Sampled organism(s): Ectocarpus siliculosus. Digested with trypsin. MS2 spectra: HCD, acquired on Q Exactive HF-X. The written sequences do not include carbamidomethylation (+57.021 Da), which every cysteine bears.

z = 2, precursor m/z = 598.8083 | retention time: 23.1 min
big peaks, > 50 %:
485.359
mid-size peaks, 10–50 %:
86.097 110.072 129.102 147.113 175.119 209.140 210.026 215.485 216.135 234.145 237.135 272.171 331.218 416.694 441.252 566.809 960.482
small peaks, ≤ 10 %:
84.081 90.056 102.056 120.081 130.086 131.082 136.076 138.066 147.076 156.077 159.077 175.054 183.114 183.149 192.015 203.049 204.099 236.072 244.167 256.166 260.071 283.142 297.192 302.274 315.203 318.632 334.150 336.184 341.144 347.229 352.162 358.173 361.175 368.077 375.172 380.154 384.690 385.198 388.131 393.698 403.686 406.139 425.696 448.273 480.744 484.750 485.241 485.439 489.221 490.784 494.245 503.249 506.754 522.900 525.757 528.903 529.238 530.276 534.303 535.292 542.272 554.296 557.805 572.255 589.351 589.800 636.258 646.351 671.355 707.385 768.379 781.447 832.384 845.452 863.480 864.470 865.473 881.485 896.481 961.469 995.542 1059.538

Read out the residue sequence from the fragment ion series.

The precursor appears at m/z 598.8083 with charge 2+; its neutral mass is 1195.602 Da.

y ions read from the C-terminal end; the starting point is water plus a proton (19.018):
y1 147.113: +128.095 = K
y2 234.145: +87.032 = S
y3 347.229: +113.084 = L/I
y4 448.273: +101.044 = T
y ion 845.452: +397.179 = a stretch that the mass alone does not identify
y ion 960.482: +115.030 = D
y ion 1059.538: +99.056 = V
The last y ion falls 137.07 short of MH+, which corresponds to H

Series: b; read from: N-terminus; start: a proton (1.007):
b2 237.135: +236.128 = a gap, perhaps H + V
b3 352.162: +115.027 = D
b4 489.221: +137.059 = H
b5 636.258: +147.037 = M(+15.99)

From b 636.258, y 448.273 and the neutral mass: 113.09 = L/I

Assigned peptide HVDHM[Oxidation]ITLSK, theoretical mass 1195.602 Da. Note that the steps do not separate L from I.

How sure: very high
Ions assigned: 147.113 -> y1, 234.145 -> y2, 347.229 -> y3, 448.273 -> y4, 845.452 -> y7, 960.482 -> y8, 480.744 -> y8^2, 1059.538 -> y9, 530.276 -> y9^2, 237.135 -> b2, 352.162 -> b3, 489.221 -> b4, 636.258 -> b5, 318.632 -> b5^2, 375.172 -> b6^2, 425.696 -> b7^2, 525.757 -> b9^2, 129.102 -> y1-H2O, 130.086 -> y1-NH3, 216.135 -> y2-H2O, 896.481 -> y8-CH4SO, 334.150 -> b3-H2O, 572.255 -> b5-CH4SO, 832.384 -> b7-H2O, 416.694 -> b7-H2O^2, 209.140 -> a2, 566.809 -> parent-CH4SO^2, 589.800 -> parent-H2O^2, 84.081 -> K-NH3 immonium, 86.097 -> L/I immonium, 110.072 -> H immonium